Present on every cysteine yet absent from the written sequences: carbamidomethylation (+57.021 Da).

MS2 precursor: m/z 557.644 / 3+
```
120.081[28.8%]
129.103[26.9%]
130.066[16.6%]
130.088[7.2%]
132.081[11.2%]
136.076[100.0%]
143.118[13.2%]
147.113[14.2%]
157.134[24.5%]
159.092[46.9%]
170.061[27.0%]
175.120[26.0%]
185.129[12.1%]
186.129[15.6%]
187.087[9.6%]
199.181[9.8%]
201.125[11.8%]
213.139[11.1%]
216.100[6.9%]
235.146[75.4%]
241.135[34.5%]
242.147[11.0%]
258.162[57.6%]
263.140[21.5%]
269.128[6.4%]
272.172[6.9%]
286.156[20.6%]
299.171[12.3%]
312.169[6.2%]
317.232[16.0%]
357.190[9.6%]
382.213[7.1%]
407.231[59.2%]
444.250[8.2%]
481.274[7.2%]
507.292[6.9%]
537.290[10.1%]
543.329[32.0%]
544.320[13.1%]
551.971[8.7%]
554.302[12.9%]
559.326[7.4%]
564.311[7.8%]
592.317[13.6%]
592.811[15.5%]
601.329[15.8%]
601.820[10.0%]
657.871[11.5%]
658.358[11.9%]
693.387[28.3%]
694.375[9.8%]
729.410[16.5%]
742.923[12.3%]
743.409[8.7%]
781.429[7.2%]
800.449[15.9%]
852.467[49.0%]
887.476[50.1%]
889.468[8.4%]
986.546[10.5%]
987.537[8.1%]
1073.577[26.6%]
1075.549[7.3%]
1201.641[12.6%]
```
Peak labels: 175.120: y1 +R, 317.232: y2 +K[Methyl], 543.329: y4 +PE, 272.172: y4^2, 729.410: y5 +W, 800.449: y6 +A, 887.476: y7 +S, 444.250: y7^2, 986.546: y8 +V, 1073.577: y9 +S, 537.290: y9^2, 1201.641: y10 +Q, 601.329: y10^2, 657.871: y11^2 +I, 693.387: y12^2 +A, 742.923: y13^2 +V, 286.156: b2 +WV, 357.190: b3 +A, 592.317: y10-H2O^2, 592.811: y10-NH3^2, 258.162: a2, 551.971: prec-NH3^3, 159.092: immonium W
Rank 1: WVAIQSVSAWPEK[Methyl]R
How sure: 90%
Could also be: -
Modifications: methylation on K13
Elemental formula: C78H119N21O20
Theoretical neutral mass: 1669.8940 Da
Explained intensity: 38%
Bond coverage: 12 of 13
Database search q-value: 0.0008
Protein: Cytosolic non-specific dipeptidase (CNDP2, Q96KP4)
Taxon: Homo sapiens
Precursor neutral mass: 1669.910 Da

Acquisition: The sample was prepared from Homo sapiens. Sample details: material: kidney biopsy, formalin-fixed paraffin-embedded; clinical group: focal segmental glomerulosclerosis (children). The proteins underwent trypsin digestion. Fragmentation by HCD; spectra measured on Q Exactive HF.